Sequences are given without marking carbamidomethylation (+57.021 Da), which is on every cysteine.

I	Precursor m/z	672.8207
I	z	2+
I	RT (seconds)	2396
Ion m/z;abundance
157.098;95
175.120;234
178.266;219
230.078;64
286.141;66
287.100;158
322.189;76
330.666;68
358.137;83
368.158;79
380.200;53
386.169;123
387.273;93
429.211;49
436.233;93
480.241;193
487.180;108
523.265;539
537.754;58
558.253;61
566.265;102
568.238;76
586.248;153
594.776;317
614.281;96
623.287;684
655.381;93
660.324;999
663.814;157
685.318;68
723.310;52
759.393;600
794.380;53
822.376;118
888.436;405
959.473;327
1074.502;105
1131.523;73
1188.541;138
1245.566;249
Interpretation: VGGGDAEVHSNFR
Conf.: 99%
Chemical formula: C56H85N19O20
Error: +3.7 ppm
Explained intensity: 89%
Backbone bonds with an ion: 12 of 12
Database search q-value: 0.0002
Protein: Hypothetical conserved protein (RHE_PF00298, Q2JYZ8)
Protein positions: 142-154
Species: Rhizobium etli
Order not fixed by the main ion series: none
Annotation: y5 660.324; y12(2+) 623.287; y6 759.393; y4 523.265; y7 888.436; y8 959.473; y11(2+) 594.776; y12 1245.566; y1 175.120; y8(2+) 480.241; int GGGD 287.100; precursor-H2O(2+) 663.814; b7 586.248; y11 1188.541; b5 386.169; b9 822.376; y9 1074.502; y10(2+) 566.265; y12-H2O(2+) 614.281; b2 157.098; y3 436.233; b5-H2O 368.158; b7-H2O 568.238; y2 322.189; y10 1131.523; b8 685.318; int GGD 230.078; a7 558.253; y9(2+) 537.754; y6(2+) 380.200; a9 794.380

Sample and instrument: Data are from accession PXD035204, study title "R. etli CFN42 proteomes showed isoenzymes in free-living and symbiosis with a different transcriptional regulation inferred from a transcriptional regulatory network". The sample under study is from Rhizobium etli CFN 42. Sample details: strain: CFN42; material: bacteroids from root nodules; setting: symbiosis with Phaseolus vulgaris; time: 18 days post-inoculation. Peptides were generated by digestion with trypsin. The measurements used LTQ as the mass spectrometer and HCD for fragmentation.